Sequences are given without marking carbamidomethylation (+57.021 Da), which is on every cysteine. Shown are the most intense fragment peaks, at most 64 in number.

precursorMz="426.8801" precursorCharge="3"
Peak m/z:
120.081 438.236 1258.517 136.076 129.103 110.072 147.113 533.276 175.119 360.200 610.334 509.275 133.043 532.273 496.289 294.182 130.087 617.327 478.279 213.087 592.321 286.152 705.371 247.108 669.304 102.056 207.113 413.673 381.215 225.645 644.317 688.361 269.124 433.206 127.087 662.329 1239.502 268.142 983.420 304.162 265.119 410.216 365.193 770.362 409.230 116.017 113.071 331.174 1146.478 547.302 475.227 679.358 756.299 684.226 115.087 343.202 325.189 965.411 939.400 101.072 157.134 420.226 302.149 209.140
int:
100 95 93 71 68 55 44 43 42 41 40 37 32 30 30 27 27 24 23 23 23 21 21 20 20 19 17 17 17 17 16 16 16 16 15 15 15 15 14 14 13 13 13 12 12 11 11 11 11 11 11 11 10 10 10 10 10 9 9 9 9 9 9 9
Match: ERPLNCAGSFK
Match probability: 99%
Modified residues: only the fixed ones; Chemical formula: C54H87N17O17S; Calculated monoisotopic mass: 1277.6187 Da; Share of listed intensity explained: 45%; Backbone bonds with an ion: 8 of 10; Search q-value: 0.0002
Ion assignments:
a1	102.056
immonium F	120.081
y1-H2O	129.103
y1-NH3	130.087
immonium C(cam)	133.043
y1	147.113
b2-H2O	268.142
b2-NH3	269.124
b2	286.152
y2	294.182
internal PLN	325.189
b3-H2O	365.193
y3	381.215
y4-H2O	420.226
y4	438.236
b4-H2O	478.279
b4	496.289
y5	509.275
b5-H2O	592.321
b5	610.334
y6	669.304
b6	770.362

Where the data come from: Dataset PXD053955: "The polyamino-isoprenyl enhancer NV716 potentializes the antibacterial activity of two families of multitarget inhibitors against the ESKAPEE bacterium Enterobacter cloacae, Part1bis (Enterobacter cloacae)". Taxonomy: Enterobacter cloacae. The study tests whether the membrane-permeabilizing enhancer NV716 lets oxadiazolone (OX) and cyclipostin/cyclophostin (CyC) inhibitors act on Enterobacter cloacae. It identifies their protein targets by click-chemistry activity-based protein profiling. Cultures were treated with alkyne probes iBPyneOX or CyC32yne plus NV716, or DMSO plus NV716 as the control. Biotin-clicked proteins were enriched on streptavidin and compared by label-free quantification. Sample details: strain: ATCC 23355; material: cell lysate; extract: streptavidin enrichment of click-labelled proteins. Digestion protease: trypsin. Data were collected on Q Exactive Plus. Peaks come from MaxQuant's processed lists, in which most multiply charged fragments are given as 1+.